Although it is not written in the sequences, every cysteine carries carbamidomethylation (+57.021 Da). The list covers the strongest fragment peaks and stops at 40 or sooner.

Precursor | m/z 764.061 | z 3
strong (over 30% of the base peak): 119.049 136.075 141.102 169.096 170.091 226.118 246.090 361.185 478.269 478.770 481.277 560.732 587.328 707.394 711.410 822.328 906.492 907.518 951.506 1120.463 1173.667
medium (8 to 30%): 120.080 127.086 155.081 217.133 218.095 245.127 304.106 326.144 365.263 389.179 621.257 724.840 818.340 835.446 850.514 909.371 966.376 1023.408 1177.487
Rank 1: PAGYPSTVSTVEGHGPPLSPAIR
Assignment confidence: about even
Also possible: none in contention
Precursor neutral mass: 2289.161 Da
Marked peaks: {"y8": 850.514, "y19++": 951.506, "b2": 169.096, "b3": 226.118, "b4": 389.179, "a2": 141.102, "a4": 361.185, "immonium Y": 136.075}

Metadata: Species of origin: Homo sapiens. Recorded for this sample: material: cultured cells; method: SILAC triplex (light, medium, heavy), Q Exactive HCD DDA; mixed cell types: embryonic stem cells, embryonic stem cell-derived MSC, bone marrow-derived MSC; extract: chromatin-bound protein fraction; fraction: 10. Digest: trypsin. Frag. method: HCD.